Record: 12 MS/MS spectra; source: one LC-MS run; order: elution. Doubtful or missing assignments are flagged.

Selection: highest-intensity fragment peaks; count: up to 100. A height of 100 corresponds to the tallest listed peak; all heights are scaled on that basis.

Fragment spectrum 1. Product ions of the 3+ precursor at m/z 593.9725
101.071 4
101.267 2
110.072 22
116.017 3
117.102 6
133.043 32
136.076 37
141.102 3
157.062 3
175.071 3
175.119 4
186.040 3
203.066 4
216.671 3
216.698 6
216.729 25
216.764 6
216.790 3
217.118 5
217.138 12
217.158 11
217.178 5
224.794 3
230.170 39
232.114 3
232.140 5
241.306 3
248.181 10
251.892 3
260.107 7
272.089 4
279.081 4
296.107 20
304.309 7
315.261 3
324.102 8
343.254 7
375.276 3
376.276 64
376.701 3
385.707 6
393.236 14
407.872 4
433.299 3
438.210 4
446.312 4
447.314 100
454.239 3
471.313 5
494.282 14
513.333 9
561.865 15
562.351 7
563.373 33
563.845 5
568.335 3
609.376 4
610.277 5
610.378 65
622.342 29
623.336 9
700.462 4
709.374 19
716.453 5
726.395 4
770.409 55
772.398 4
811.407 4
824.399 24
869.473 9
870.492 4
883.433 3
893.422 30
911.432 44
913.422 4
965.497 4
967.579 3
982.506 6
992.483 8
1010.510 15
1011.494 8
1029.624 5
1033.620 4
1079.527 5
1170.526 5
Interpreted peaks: y1 376.276, y2 447.314, y3 610.378, y4 770.409, y4 2+ 385.707, y5 869.473, b1 393.236, b2 494.282, b3 622.342, b4 709.374, b5 824.399, b6 911.432, b7 1010.510, b8 1170.526, b6-H2O 893.422, b7-H2O 992.483, a6 883.433, a7 982.506, int SN(+0.98)-CO 175.071, int SN(+0.98) 203.066, int VC(+57.02)-CO 232.114, int VC(+57.02) 260.107, int C(+57.02)Y-CO 296.107, int C(+57.02)Y 324.102, immonium Q 101.071, immonium C(cam) 133.043, immonium Y 136.076, cleaved tag 230.170
Possible peptides: {"(+229.16)-YTQSN(+0.98)SVC(+57.02)YAK(+229.16)": "99%"}
Mass error: +2.4 ppm
Bond coverage: 10 of 10
Protein's organism: Rattus norvegicus
Neutral mass: 1778.896 Da
Order taken from the database: none

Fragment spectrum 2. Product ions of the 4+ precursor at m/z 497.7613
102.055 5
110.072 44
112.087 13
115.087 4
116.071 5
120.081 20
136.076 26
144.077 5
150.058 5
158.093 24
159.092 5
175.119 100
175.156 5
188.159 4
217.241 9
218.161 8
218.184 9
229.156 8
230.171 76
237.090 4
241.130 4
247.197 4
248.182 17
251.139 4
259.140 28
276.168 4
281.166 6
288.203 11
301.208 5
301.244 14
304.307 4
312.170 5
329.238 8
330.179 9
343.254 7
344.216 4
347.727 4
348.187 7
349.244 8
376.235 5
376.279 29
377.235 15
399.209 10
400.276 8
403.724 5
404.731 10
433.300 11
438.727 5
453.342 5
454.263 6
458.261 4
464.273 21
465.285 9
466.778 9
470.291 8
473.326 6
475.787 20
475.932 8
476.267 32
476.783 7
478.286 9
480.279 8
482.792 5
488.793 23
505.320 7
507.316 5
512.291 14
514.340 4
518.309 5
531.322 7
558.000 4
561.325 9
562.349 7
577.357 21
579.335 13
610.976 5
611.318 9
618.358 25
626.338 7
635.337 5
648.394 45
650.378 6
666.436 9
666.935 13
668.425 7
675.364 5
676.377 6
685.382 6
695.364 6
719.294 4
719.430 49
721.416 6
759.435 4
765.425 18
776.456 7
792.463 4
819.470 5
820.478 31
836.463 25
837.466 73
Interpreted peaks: y1 175.119, y3 399.209, y4 512.291, y5 675.364, b1 329.238, b4 695.364, b4 2+ 348.187, b5 2+ 404.731, b6 2+ 454.263, y1-NH3 158.093, a1 301.244, immonium E 102.055, immonium H 110.072, immonium R-NH3 112.087, immonium Y 136.076, cleaved tag 230.171
Possible peptides: {"(+229.16)-VHN(+0.98)NIVYNEYISHR": "55%", "(+229.16)-VHNN(+0.98)IVYNEYISHR": "40%"}
Localization is not certain.
Protein's organism: Rattus norvegicus
Neutral mass: 1987.016 Da

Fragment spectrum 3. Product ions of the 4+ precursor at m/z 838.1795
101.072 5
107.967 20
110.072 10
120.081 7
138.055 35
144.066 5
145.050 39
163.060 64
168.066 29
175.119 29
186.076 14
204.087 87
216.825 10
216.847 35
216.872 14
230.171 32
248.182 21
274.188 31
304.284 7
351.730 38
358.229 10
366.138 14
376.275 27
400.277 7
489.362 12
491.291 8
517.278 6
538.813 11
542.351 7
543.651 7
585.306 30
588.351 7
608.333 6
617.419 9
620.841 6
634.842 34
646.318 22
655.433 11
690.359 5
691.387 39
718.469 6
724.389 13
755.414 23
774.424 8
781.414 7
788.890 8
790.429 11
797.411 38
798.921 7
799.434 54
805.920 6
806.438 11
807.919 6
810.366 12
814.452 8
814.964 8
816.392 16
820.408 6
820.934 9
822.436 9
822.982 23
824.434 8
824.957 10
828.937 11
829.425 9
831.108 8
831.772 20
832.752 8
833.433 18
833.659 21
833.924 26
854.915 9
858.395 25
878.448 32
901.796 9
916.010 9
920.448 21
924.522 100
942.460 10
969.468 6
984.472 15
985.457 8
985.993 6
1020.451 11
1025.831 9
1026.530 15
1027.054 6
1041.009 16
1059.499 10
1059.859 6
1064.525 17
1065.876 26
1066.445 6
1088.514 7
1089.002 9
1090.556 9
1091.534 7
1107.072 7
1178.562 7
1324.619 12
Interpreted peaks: y1 175.119, y2 274.188, y4 517.278, y5 646.318, y7 858.395, y8 2+ 608.333, y11 2+ 797.411, y12 2+ 854.915, y13 2+ 920.448, y14 2+ 984.472, y15 2+ 1041.009, y16 2+ 1090.556, b2 2+ 351.730, b6 2+ 585.306, b7 2+ 634.842, b8 2+ 691.387, b9 2+ 755.414, b10 2+ 820.934, b11 2+ 878.448, b13 2+ 985.993, b15 3+ 831.108, b17 3+ 901.796, b20 3+ 1025.831, y11-NH3 2+ 788.890, parent-H2O 4+ 833.433, parent-NH3 4+ 833.659, immonium Q 101.072, cleaved tag 230.171
Possible peptides: {"(+229.16)-K(+229.16)N(+0.98)GSYC(+57.02)VLQMDQSYK(+229.16)PDENEVR with an M+1 precursor": "90%"}
Bond coverage: 14 of 21
Protein's organism: Rattus norvegicus
Neutral mass: 3348.689 Da (M+1 peak)
Order taken from the database: K1-N2, G3-C6, Q12-S13, P16-D17, N19-E20

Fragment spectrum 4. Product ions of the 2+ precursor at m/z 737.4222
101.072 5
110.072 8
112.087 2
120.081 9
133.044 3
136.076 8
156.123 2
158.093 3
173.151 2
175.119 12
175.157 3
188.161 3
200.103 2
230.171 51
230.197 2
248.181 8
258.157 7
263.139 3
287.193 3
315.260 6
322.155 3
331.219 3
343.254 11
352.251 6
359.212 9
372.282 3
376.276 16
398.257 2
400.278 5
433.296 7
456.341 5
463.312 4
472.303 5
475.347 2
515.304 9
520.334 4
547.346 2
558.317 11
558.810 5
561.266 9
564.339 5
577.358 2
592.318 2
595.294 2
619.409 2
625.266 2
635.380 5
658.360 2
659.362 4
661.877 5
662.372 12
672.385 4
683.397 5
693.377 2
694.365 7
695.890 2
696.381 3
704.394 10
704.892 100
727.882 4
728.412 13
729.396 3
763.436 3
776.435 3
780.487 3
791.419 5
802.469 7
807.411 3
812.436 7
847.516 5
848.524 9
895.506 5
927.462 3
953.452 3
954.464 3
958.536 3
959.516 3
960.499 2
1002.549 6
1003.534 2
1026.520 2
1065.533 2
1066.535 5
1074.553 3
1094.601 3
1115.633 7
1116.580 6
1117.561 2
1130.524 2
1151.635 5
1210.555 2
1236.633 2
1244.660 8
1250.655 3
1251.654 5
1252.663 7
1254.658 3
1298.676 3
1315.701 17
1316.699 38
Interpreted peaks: y1 376.276, y2 433.296, y5 780.487, y7 1002.549, y8 1115.633, y8 2+ 558.317, b1 359.212, b2 472.303, b4 694.365, a1 331.219, parent-H2O 2+ 728.412, immonium Y 136.076, cleaved tag 230.171
Possible peptides: {"(+229.16)-EIAEAYLGK(+229.16) and a sodium ion in place of a proton (+21.982 Da), position not fixed by the fragments": "30%"}
Neutral mass: 1472.830 Da

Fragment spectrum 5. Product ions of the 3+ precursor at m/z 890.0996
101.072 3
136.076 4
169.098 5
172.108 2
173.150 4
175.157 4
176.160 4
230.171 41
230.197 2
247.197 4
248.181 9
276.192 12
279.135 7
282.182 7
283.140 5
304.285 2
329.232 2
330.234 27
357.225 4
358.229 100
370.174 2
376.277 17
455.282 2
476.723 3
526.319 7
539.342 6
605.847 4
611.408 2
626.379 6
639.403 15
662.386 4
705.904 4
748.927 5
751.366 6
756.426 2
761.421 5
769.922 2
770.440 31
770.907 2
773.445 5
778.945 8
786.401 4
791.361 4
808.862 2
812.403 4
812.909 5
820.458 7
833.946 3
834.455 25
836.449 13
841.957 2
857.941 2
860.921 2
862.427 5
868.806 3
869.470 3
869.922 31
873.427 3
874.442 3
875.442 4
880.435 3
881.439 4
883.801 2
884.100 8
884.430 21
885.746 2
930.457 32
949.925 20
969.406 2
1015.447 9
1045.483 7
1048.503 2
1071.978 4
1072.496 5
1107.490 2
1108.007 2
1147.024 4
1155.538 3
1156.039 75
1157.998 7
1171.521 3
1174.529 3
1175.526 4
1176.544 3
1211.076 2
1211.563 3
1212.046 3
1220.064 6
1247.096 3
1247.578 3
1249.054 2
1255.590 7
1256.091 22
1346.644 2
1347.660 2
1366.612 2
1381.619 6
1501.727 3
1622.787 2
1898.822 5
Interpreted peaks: y1 376.277, y2 539.342, y3 626.379, y4 786.401, y5 873.427, y6 930.457, y7 1045.483, y10 1366.612, y12 2+ 808.862, y15 1898.822, y15 2+ 949.925, y16 2+ 1015.447, y17 2+ 1071.978, y19 2+ 1156.039, b1 358.229, b2 455.282, b3 526.319, b4 639.403, b5 770.440, y19-H2O 2+ 1147.024, a1 330.234, a4 611.408, parent-H2O 3+ 884.100, parent-NH3 3+ 884.430, int PA 169.098, int PAI 282.182, int PGQ 283.140, int PGQS 370.174, immonium Q 101.072, immonium Y 136.076, cleaved tag 230.171
Possible peptides: {"(+229.16)-QPAIMPGQSYGLEDGSC(+57.02)SYK(+229.16) with a sodium ion in place of a proton (+21.982 Da); the site is not settled": "90%"}
Neutral mass: 2667.277 Da

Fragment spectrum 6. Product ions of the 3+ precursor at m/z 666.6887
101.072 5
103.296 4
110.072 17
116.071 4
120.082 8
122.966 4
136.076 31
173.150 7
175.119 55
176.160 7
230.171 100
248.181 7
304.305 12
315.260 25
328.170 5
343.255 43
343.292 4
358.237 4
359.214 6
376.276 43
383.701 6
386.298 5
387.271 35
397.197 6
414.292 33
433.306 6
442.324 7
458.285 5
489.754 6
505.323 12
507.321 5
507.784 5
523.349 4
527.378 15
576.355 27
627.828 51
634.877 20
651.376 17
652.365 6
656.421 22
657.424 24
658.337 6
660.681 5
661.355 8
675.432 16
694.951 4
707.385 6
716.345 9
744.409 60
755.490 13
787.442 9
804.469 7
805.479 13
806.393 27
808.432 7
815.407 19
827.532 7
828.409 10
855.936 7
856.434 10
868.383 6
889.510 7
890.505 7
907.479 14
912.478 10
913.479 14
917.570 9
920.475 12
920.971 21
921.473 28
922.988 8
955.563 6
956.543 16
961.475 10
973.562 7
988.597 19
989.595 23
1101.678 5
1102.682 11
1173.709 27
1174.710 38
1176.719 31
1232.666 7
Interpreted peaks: y1 175.119, y3 387.271, y8 2+ 489.754, y10 2+ 627.828, y14 2+ 828.409, b1 343.255, b2 414.292, b5 744.409, b6 907.479, y8-NH3 961.475, a1 315.260, a2 386.298, parent-H2O 3+ 660.681, immonium Q 101.072, immonium Y 136.076, cleaved tag 230.171
Possible peptides: {"(+229.16)-IAQSDYIPTQQDVLR with a sodium ion in place of a proton (+21.982 Da) (unlocalised)": "90%"}
Neutral mass: 1997.044 Da

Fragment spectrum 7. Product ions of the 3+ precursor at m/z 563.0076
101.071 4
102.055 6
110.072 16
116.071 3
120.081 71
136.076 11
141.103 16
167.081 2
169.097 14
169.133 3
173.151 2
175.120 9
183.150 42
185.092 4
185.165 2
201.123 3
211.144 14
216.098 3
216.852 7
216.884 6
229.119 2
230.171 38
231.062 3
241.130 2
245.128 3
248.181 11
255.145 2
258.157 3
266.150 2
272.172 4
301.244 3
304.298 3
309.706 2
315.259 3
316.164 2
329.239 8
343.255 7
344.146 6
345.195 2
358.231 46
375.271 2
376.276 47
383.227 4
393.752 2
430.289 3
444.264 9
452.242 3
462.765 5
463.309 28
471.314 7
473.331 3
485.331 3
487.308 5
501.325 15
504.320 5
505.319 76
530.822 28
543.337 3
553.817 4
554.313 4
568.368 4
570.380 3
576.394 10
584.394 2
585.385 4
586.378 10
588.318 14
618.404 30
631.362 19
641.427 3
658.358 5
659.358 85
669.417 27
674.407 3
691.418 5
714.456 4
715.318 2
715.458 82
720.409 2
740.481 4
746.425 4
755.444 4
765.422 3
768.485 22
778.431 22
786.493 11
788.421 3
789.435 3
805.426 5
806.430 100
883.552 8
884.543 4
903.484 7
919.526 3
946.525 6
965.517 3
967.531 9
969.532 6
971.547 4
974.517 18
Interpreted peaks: y1 376.276, y2 463.309, y3 576.394, y4 691.418, y6 919.526, b1 329.239, b2 430.289, b3 501.325, b5 669.417, b6 768.485, a1 301.244, a3 473.331, cleaved tag 230.171
Possible peptides: {"(+229.16)-VTAPAVLN(+0.98)DISK(+229.16)": "85%"}
Mass error: +2.4 ppm
Bond coverage: 9 of 11
Protein's organism: Rattus norvegicus
Neutral mass: 1686.001 Da
Order taken from the database: P4-A5, L7-N8

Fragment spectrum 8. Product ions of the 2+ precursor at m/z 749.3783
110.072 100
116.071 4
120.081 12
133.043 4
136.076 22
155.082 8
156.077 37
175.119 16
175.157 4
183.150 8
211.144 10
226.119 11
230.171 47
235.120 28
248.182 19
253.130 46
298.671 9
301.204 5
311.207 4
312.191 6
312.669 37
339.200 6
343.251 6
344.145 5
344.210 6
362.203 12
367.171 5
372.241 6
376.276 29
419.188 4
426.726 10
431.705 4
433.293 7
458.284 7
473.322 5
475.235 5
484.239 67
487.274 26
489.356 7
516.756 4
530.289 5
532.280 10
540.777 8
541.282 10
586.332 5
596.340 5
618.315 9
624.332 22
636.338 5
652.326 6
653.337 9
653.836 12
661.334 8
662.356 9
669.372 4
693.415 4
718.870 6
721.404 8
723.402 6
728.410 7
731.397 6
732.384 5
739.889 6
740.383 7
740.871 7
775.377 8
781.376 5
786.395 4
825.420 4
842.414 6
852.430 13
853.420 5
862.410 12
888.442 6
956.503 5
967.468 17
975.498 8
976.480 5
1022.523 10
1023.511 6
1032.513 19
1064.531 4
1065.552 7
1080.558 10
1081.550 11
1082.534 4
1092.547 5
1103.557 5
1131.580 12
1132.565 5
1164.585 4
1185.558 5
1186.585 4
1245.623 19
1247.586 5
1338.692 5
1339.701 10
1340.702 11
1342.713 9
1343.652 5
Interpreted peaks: y1 156.077, y2 253.130, y3 367.171, b1 344.210, b2 530.289, b3 661.334, b4 775.377, b5 862.410, b6 975.498, b7 1032.513, b8 1131.580, b9 1245.623, y2-H2O 235.120, parent-NH3 2+ 740.871, immonium H 110.072, cleaved tag 230.171
Possible peptides: {"(+229.16)-NWMNSLGVNPH": "99%"}
Mass error: +1.6 ppm
Bond coverage: 10 of 10
Protein's organism: Rattus norvegicus
Neutral mass: 1496.742 Da
Termini: one end was not made by the enzyme
Order taken from the database: none

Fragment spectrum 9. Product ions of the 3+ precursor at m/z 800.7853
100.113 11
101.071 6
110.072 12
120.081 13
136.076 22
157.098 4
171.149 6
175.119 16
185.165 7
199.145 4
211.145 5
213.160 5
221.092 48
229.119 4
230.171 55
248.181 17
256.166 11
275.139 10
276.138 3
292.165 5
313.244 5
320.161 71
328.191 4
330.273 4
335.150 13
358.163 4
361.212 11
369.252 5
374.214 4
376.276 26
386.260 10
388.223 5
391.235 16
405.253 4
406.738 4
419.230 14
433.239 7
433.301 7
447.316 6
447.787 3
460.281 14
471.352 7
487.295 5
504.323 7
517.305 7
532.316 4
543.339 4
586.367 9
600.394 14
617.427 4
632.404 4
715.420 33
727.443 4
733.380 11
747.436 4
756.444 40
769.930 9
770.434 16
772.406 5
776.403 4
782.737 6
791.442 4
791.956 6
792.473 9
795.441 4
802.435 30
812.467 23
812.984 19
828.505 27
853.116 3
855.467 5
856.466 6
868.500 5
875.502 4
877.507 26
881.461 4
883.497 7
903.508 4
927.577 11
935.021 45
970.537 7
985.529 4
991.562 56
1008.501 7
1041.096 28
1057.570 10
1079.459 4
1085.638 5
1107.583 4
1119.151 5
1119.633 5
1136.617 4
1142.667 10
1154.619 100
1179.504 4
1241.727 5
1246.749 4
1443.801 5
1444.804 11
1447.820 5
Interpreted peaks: y1 175.119, y5 586.367, y6 715.420, y7 812.467, y7 2+ 406.738, y8 883.497, y9 970.537, y10 1057.570, y11 1154.619, y12 2+ 756.444, y13 2+ 812.984, y14 2+ 877.507, y15 2+ 935.021, y16 2+ 991.562, y17 2+ 1041.096, y19 2+ 1119.151, b2 221.092, b3 320.161, b4 419.230, b5 532.316, y7-NH3 795.441, y11-H2O 1136.617, y12-H2O 2+ 747.436, y14-H2O 2+ 868.500, a3 292.165, a4 391.235, a5 504.323, int GV 157.098, int VV-CO 171.149, int VL-CO 185.165, int VV 199.145, int VL 213.160, int LD 229.119, int GVV 256.166, int LDE 358.163, int GVVL 369.252, int IK(+229.16) 471.352, int EIK(+229.16) 600.394, immonium Q 101.071, immonium Y 136.076, cleaved tag 230.171
Possible peptides: {"YGVVLDEIK(+229.16)PSSAPELQAVR": "99%"}
Mass error: +3.2 ppm
Bond coverage: 16 of 19
Neutral mass: 2399.334 Da
Order taken from the database: L16-V19

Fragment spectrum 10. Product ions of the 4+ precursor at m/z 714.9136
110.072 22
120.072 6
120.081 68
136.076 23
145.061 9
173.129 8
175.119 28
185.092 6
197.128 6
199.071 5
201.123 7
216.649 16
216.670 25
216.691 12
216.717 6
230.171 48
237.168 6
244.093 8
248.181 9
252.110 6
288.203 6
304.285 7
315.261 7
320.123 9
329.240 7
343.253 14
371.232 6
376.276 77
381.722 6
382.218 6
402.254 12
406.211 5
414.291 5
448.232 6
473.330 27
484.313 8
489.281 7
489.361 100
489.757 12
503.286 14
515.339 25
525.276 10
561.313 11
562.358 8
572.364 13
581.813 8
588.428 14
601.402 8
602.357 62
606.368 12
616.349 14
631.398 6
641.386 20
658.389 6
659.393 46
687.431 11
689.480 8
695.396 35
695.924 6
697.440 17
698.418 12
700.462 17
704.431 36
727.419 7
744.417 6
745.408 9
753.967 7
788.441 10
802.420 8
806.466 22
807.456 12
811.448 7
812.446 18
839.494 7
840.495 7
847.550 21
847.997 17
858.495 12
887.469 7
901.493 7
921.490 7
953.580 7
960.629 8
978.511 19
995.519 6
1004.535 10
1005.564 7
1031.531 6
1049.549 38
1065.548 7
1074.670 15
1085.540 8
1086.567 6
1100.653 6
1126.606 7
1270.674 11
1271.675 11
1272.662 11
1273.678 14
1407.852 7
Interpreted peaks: y1 376.276, y2 489.361, y3 588.428, y4 689.480, y6 847.550, y7 960.629, y8 1074.670, y9 2+ 606.368, y11 1407.852, y11 2+ 704.431, y12 2+ 753.967, y14 2+ 847.997, b2 402.254, b3 515.339, b4 572.364, b5 659.393, b6 806.466, b7 921.490, b8 978.511, b9 1049.549, b18 2+ 1005.564, y11-NH3 2+ 695.924, y14-NH3 2+ 839.494, b5-H2O 641.386, b6-H2O 788.441, b9-H2O 1031.531, b21-NH3 2+ 1126.606, a5 631.398, int GS 145.061, int LS-CO 173.129, int VP 197.128, int LS 201.123, int N(+0.98)GA 244.093, int HN 252.110, int FN(+0.98)G 320.123, int PVHN 448.232, int PVHNL 561.313, immonium H 110.072, immonium F 120.081, cleaved tag 230.171
Possible peptides: {"(+229.16)-TAIGSFN(+0.98)GALSTVPVHNLGTTVIK(+229.16)": "98%"}
Mass error: +3.2 ppm
Bond coverage: 19 of 23
Neutral mass: 2855.625 Da
Order taken from the database: T1-A2, S11-T12, P14-V15, G19-T20

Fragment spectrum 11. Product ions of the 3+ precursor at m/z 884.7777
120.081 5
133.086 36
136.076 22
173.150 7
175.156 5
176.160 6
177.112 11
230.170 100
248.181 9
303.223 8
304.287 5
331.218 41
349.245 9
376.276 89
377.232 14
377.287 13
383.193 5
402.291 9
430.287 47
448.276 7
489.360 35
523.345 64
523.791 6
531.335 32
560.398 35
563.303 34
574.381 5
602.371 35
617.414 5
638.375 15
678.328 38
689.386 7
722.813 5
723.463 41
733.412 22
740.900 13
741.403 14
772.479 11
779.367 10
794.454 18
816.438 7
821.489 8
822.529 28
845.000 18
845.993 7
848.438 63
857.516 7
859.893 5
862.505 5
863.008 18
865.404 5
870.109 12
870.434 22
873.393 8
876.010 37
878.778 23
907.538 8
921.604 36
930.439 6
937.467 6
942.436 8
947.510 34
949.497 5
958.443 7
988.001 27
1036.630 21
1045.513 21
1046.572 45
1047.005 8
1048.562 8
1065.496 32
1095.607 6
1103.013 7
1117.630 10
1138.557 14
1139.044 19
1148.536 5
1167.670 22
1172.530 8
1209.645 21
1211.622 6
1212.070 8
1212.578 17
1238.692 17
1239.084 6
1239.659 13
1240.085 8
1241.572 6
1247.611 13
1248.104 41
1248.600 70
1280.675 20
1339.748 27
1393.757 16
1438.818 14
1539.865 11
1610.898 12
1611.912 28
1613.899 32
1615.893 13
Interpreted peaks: no assignments
Possible peptides: none found
Neutral mass: 2651.311 Da

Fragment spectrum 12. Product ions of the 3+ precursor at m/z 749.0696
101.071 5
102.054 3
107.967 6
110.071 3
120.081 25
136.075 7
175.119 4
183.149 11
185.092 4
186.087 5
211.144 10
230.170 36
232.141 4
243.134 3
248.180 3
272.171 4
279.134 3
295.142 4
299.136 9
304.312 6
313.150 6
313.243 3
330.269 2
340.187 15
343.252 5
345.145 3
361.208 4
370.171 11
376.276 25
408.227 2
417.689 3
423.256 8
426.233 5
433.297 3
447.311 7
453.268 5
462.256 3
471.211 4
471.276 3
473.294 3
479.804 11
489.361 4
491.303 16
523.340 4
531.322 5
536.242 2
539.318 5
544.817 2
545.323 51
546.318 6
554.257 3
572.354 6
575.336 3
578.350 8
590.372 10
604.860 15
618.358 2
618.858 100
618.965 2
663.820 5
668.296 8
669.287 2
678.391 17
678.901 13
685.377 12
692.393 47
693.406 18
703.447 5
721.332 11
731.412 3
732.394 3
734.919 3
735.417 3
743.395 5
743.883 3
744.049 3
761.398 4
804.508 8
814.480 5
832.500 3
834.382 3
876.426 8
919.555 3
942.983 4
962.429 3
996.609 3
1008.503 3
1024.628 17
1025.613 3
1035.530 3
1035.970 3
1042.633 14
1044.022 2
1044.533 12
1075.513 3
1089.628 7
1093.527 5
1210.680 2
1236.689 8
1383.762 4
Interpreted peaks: y1 376.276, y2 447.311, y3 578.350, y5 804.508, y6 919.555, y10 2+ 685.377, y15 2+ 942.983, b1 361.208, b2 462.256, b3 575.336, b5 761.398, b6 876.426, parent-NH3 3+ 743.395, cleaved tag 230.170
Possible peptides: {"(+229.16)-MTLADDVTLDDLIMAK(+229.16), carrying a sodium ion in place of a proton (+21.982 Da) at an undetermined site": "40%"}
Neutral mass: 2244.187 Da

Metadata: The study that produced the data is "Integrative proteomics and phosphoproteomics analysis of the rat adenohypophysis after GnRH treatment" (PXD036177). The sample material stems from Rattus norvegicus. Proteolytic enzyme: trypsin. Data were collected with HCD fragmentation on Q Exactive HF.